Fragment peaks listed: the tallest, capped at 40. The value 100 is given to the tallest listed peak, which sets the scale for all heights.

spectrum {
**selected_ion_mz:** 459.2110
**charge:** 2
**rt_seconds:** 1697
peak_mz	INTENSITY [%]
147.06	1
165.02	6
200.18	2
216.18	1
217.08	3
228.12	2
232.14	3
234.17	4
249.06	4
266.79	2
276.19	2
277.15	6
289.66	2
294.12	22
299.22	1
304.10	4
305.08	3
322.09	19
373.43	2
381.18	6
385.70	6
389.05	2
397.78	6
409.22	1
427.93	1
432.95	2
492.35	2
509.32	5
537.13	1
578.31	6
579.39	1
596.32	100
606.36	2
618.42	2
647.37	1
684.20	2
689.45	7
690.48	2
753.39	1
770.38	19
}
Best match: FC[+71.0371]SQFSK [90%]
PTMs: propionamide on C2
Calculated monoisotopic mass: 916.4113 Da
Precursor mass error: -4.2 ppm
Matched intensity: 72%
Backbone bonds with an ion: 4 of 6
Precursor neutral mass: 916.407 Da
Explained peaks:
m/z 217.08: y2-NH3
m/z 234.17: y2
m/z 294.12: a2
m/z 304.10: b2-H2O
m/z 322.09: b2
m/z 385.70: y6²⁺
m/z 509.32: y4
m/z 578.31: y5-H2O
m/z 596.32: y5
m/z 684.20: b5
m/z 770.38: y6

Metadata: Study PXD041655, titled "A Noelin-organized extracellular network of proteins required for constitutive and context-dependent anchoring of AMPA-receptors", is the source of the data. The study covers Mus musculus and Rattus norvegicus. Recorded for this sample: method: Orbitrap Elite, nanoLC-MS/MS, CID top-10, positive; genotype: wild type; treatment: affinity purification with anti-GluA1-4 antibody mix. Enzyme: trypsin. MS/MS fragmentation: CID. MS2 resolution: low (0.5 m/z tolerance).